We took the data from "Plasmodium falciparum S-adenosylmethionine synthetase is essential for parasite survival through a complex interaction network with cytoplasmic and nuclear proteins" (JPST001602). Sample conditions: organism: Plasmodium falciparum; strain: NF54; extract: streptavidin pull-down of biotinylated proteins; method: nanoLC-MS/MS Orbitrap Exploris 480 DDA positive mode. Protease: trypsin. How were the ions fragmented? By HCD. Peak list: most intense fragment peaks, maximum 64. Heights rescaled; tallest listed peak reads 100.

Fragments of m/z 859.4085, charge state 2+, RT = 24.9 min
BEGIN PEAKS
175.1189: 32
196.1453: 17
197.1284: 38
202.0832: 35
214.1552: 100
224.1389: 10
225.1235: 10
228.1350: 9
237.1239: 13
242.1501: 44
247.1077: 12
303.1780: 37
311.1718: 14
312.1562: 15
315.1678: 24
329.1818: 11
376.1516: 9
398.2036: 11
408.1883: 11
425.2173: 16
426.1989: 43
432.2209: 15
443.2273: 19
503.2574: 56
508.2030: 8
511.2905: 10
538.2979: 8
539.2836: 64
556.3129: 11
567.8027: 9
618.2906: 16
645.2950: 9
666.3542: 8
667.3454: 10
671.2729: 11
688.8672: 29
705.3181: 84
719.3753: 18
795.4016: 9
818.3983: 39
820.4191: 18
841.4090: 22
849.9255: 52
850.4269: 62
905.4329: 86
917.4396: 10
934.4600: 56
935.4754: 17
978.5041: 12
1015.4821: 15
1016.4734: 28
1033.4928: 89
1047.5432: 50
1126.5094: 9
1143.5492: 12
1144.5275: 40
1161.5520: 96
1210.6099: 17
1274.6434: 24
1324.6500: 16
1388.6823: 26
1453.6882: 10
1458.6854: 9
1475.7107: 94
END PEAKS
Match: YTENYINTSELQSR, confident, 99%
Chemical formula: C73H112N20O28
Calculated mass: 1716.7955 Da
Mass error: +4.0 ppm
Bonds covered: 8 of 13
Fragment matches:
BEGIN PEAKS
175.1189: 32 (y1)
196.1453: 17 (unassigned)
197.1284: 38 (unassigned)
202.0832: 35 (unassigned)
214.1552: 100 (unassigned)
224.1389: 10 (unassigned)
225.1235: 10 (unassigned)
228.1350: 9 (unassigned)
237.1239: 13 (a2)
242.1501: 44 (unassigned)
247.1077: 12 (b2-H2O)
303.1780: 37 (unassigned)
311.1718: 14 (unassigned)
312.1562: 15 (unassigned)
315.1678: 24 (unassigned)
329.1818: 11 (unassigned)
376.1516: 9 (b3-H2O)
398.2036: 11 (unassigned)
408.1883: 11 (unassigned)
425.2173: 16 (unassigned)
426.1989: 43 (unassigned)
432.2209: 15 (unassigned)
443.2273: 19 (unassigned)
503.2574: 56 (unassigned)
508.2030: 8 (b4)
511.2905: 10 (unassigned)
538.2979: 8 (unassigned)
539.2836: 64 (unassigned)
556.3129: 11 (unassigned)
567.8027: 9 (unassigned)
618.2906: 16 (unassigned)
645.2950: 9 (unassigned)
666.3542: 8 (unassigned)
667.3454: 10 (unassigned)
671.2729: 11 (b5)
688.8672: 29 (unassigned)
705.3181: 84 (unassigned)
719.3753: 18 (y6)
795.4016: 9 (unassigned)
818.3983: 39 (unassigned)
820.4191: 18 (y7)
841.4090: 22 (unassigned)
849.9255: 52 (unassigned)
850.4269: 62 (unassigned)
905.4329: 86 (unassigned)
917.4396: 10 (y8-NH3)
934.4600: 56 (y8)
935.4754: 17 (unassigned)
978.5041: 12 (unassigned)
1015.4821: 15 (unassigned)
1016.4734: 28 (unassigned)
1033.4928: 89 (unassigned)
1047.5432: 50 (y9)
1126.5094: 9 (unassigned)
1143.5492: 12 (unassigned)
1144.5275: 40 (unassigned)
1161.5520: 96 (unassigned)
1210.6099: 17 (y10)
1274.6434: 24 (unassigned)
1324.6500: 16 (y11)
1388.6823: 26 (unassigned)
1453.6882: 10 (y12)
1458.6854: 9 (unassigned)
1475.7107: 94 (unassigned)
END PEAKS
Another precursor seems to contribute: QISNLQQSISDAEQR [z=2] - 242.1501 is b2, 303.1780 is y2, 329.1818 is b3, 432.2209 is y3, 443.2273 is b4, 503.2574 is y4, 556.3129 is b5, 705.3181 is y6, 818.3983 is y7, 905.4329 is y8, 1033.4928 is y9, 1161.5520 is y10, 1388.6823 is y12, 1475.7107 is y13